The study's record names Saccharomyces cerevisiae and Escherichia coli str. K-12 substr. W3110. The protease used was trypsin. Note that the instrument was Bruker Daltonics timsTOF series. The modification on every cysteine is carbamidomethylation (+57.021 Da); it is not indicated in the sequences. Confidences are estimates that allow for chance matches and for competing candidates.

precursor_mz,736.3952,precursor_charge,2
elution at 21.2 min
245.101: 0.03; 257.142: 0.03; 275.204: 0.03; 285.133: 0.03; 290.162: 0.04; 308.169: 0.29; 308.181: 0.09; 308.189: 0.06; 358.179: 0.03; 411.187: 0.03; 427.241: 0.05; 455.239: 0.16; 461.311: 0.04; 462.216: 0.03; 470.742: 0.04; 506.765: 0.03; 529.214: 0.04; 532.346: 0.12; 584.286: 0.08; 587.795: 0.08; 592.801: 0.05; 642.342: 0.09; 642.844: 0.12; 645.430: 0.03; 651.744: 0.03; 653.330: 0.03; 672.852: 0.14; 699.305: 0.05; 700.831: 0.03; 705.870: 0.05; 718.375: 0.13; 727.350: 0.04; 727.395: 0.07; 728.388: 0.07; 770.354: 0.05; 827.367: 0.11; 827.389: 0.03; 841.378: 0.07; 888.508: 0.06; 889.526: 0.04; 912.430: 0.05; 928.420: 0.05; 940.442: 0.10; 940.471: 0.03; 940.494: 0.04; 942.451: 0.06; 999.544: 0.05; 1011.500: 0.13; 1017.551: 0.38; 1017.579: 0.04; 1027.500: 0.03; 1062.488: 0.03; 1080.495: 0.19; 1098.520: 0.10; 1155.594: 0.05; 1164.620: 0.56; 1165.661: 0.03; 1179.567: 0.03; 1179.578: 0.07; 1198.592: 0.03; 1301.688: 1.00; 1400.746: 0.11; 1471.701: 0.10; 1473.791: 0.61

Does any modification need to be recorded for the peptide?
None.

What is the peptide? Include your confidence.
AVHFEDQLASVKK - confident

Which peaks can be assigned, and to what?
275.204  y2
461.311  y4
532.346  y5
645.430  y6
888.508  y8
1017.551  y9
1164.620  y10
1301.688  y11
1400.746  y12
308.169  b3
455.239  b4
584.286  b5
699.305  b6
827.367  b7
940.442  b8
1011.500  b9
1098.520  b10
999.544  y9-H2O
642.342  y11-H2O(2+)
642.844  y11-NH3(2+)
290.162  b3-H2O
462.216  b8-NH3(2+)
1080.495  b10-H2O
1179.578  b11-H2O
427.241  a4
727.395  p-H2O(2+)
285.133  HF internal

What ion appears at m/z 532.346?
m/z 532.346 is identified as y5, representing the last 5 residues (ASVKK), charge 1+.

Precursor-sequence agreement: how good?
Calculation gives m/z 736.3988, hence an error of -4.9 ppm.

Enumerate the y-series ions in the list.
y2, y4, y5, y6, y8, y9, y10, y11 and y12.

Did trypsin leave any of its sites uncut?
After K12; 1 in total.